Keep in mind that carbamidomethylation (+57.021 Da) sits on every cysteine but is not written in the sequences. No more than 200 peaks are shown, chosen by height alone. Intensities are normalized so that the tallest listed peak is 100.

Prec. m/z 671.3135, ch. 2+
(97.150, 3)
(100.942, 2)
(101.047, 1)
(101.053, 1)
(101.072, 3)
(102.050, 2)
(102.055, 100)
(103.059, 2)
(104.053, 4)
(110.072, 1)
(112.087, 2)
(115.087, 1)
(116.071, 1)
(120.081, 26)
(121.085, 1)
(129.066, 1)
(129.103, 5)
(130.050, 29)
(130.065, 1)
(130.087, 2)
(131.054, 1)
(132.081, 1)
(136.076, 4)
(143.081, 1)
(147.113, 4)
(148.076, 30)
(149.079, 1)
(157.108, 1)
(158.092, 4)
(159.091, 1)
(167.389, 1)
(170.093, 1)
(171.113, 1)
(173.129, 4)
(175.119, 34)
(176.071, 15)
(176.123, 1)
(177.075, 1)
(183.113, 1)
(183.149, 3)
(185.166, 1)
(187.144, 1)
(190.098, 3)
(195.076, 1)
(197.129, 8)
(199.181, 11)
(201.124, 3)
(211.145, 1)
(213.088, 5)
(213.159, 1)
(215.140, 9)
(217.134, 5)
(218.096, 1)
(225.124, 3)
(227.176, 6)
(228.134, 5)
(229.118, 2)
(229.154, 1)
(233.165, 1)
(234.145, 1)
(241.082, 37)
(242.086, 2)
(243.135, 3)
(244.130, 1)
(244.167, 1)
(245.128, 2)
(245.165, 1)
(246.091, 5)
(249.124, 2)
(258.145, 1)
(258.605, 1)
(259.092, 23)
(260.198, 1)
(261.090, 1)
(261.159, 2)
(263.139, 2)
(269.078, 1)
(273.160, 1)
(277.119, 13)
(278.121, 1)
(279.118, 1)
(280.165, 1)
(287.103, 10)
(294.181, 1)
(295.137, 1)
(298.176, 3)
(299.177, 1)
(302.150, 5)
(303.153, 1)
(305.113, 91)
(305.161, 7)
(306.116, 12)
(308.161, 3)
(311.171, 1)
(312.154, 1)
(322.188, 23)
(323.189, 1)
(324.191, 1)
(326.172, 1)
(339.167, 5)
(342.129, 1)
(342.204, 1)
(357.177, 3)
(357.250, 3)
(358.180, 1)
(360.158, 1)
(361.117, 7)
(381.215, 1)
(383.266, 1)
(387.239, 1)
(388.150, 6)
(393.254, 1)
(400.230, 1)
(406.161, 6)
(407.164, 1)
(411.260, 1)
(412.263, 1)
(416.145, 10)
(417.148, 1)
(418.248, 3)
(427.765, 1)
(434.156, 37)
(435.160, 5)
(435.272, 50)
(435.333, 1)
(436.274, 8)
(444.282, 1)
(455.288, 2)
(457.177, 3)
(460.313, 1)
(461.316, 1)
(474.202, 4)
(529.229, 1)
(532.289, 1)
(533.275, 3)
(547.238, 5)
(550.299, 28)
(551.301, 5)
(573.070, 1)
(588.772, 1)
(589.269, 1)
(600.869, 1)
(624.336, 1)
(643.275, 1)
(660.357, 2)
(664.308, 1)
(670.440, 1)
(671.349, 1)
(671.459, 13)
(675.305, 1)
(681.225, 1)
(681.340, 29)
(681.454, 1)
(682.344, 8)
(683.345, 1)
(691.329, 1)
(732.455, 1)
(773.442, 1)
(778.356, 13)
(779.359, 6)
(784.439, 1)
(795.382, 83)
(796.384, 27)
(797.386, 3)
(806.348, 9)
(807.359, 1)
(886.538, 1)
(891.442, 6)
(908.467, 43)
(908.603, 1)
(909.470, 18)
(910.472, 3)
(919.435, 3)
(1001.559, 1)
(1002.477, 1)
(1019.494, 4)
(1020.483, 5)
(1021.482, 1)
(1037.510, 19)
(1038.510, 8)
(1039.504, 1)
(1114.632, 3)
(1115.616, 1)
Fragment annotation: imm E = 102.055, imm E isotope = 103.059, imm M = 104.053, imm R-NH3 = 112.087, imm F = 120.081, imm F isotope = 121.085, a1 = 148.076, a1 isotope = 149.079, y1-H2O = 157.108, y1-NH3 = 158.092, y1 = 175.119, b1 = 176.071, y1 isotope = 176.123, b1 isotope = 177.075, int(DL-CO) = 201.124, int(EL-CO) = 215.140, int(NM-CO) = 218.096, int(EL-H2O) = 225.124, int(LN) = 228.134, int(DL) = 229.118, int(LF-CO) = 233.165, int(EE-H2O) = 241.082, int(EE-H2O) isotope = 242.086, int(EL) = 243.135, int(NM) = 246.091, int(EE) = 259.092, int(LF) = 261.159, a2 = 277.119, a2 isotope = 278.121, b2-H2O = 287.103, b2 = 305.113, y2-NH3 = 305.161, b2 isotope = 306.116, y2 = 322.188, y2 isotope = 323.189, int(ELN-H2O) = 339.167, int(ELN) = 357.177, int(ELN) isotope = 358.180, int(MDL) = 360.158, int(NMD) = 361.117, a3 = 406.161, a3 isotope = 407.164, b3-H2O = 416.145, b3-H2O isotope = 417.148, y3-NH3 = 418.248, b3 = 434.156, b3 isotope = 435.160, y3 = 435.272, y3 isotope = 436.274, int(LNMD) = 474.202, b4-H2O = 529.229, y4-H2O = 532.289, y4-NH3 = 533.275, b4 = 547.238, y4 = 550.299, y4 isotope = 551.301, b5-H2O = 643.275, y5-NH3 = 664.308, y5 = 681.340, y5 isotope = 682.344, y5 2nd isotope = 683.345, y6-NH3 = 778.356, y6-NH3 isotope = 779.359, y6 = 795.382, y6 isotope = 796.384, y6 2nd isotope = 797.386, y7-NH3 = 891.442, y7 = 908.467, y7 isotope = 909.470, y7 2nd isotope = 910.472, y8-H2O = 1019.494, y8-NH3 = 1020.483, y8-NH3 isotope = 1021.482, y8 = 1037.510, y8 isotope = 1038.510
What it could be:
  (fo)-FEELNMDLFR	90%
Modified residues: formylation on the N-terminus; Molecular formula: C60H88N14O19S; Backbone bonds with an ion: 9 of 9; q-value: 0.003; Order taken from the database: none

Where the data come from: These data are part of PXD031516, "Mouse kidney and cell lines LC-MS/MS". Source organism: Mus musculus. The digesting enzyme was trypsin. Fragmentation was carried out by HCD.